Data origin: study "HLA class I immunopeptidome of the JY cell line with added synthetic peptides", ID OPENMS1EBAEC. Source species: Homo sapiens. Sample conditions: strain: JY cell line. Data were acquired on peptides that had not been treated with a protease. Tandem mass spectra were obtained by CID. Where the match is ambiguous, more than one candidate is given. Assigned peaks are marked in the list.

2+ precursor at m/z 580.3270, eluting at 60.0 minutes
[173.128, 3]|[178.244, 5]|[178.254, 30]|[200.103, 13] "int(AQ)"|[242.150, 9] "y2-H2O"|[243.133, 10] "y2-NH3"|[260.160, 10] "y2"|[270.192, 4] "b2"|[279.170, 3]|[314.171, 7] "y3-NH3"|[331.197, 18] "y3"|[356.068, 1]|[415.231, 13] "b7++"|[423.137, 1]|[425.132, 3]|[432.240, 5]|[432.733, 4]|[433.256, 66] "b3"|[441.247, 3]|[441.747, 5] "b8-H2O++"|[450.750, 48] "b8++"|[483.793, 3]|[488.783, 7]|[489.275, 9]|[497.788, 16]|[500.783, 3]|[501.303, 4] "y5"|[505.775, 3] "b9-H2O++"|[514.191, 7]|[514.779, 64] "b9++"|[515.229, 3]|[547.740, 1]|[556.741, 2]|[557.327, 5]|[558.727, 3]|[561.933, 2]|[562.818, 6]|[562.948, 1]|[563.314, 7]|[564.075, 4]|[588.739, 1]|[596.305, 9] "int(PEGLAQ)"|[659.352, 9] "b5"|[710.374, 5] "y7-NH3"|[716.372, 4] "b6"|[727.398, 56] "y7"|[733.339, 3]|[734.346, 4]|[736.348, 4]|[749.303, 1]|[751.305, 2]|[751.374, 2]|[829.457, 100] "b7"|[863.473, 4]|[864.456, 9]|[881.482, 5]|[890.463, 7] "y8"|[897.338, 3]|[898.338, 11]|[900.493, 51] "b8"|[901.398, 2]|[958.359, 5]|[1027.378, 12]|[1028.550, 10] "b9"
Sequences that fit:
1. RLYPEGLAQL | very strong
Molecular formula: C53H86N14O15
Monoisotopic mass: 1158.6397 Da
Share of listed intensity explained: 72%
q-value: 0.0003
From protein: V-type proton ATPase subunit d 1 (ATP6V0D1, P61421)
Neutral mass: 1158.639 Da
Stretches of unproven order: R1-L2, P4-E5